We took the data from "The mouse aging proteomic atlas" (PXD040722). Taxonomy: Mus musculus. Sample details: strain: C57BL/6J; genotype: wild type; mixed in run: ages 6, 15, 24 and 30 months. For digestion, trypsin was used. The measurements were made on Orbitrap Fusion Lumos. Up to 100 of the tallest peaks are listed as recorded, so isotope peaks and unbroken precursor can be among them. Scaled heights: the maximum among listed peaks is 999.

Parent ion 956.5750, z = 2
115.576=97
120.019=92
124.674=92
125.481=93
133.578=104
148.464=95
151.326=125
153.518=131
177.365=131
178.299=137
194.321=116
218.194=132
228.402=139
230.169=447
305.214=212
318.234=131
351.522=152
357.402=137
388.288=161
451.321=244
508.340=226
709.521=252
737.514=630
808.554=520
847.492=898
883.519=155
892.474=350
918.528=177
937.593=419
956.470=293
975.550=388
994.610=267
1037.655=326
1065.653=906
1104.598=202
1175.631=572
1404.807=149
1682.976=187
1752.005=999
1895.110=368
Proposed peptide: [TMTpro]-K[TMTpro]AEGAPNQGK[TMTpro]
Conf.: 0.99
Runners-up: none
Modified residues: a TMTpro tag on the N-terminus, a TMTpro tag on K1 and a TMTpro tag on K10 | Monoisotopic mass: 1911.1359 Da | Error: -0.3 ppm | Backbone bonds with an ion: 7 of 9 | Organism: Mus musculus | Neutral mass: 1911.135 Da | Order not fixed by the main ion series: P6-Q8
Labelled peaks: 1065.65 -> b5; 847.49 -> y5; 737.51 -> b1; 1175.63 -> y9; 808.55 -> b2; 937.59 -> b3; 975.55 -> y7; 1037.66 -> a5; 994.61 -> b4; 709.52 -> a1; 451.32 -> y1; 508.34 -> y2; 305.21 -> whole tag; 1104.60 -> y8; 918.53 -> y6; 1404.81 -> b8